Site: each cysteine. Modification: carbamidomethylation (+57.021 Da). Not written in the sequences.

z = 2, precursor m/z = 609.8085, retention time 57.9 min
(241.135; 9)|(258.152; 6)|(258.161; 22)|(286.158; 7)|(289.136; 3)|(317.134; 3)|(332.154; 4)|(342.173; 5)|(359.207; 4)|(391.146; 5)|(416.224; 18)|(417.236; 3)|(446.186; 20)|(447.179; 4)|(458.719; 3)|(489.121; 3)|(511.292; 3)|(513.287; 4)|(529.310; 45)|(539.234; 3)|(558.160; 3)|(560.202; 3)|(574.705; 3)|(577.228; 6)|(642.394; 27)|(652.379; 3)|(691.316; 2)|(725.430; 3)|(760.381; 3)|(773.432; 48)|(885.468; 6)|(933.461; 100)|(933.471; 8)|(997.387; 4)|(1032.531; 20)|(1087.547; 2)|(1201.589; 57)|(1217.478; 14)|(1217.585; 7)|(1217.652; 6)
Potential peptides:
1. WVCMIIGPSR (confidence 0.99)
PTMs: only the fixed ones; Elemental formula: C54H87N15O13S2; Theoretical neutral mass: 1217.6049 Da; Intensity explained: 67%; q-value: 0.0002
Identified fragments:
* 359.207 = y3
* 416.224 = y4
* 529.310 = y5
* 642.394 = y6
* 773.432 = y7
* 933.461 = y8
* 1032.531 = y9
* 286.158 = b2
* 446.186 = b3
* 577.228 = b4
* 342.173 = y3-NH3
* 511.292 = y5-H2O
* 458.719 = y8-NH3 2+
* 258.161 = a2
* 391.146 = int VCM

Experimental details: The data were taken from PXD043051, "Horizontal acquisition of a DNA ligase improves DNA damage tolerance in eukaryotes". Sample organism: Adineta vaga. Conditions of this sample: material: whole animal soluble protein extract. The digest was prepared with trypsin. The spectra were recorded on timsTOF Pro.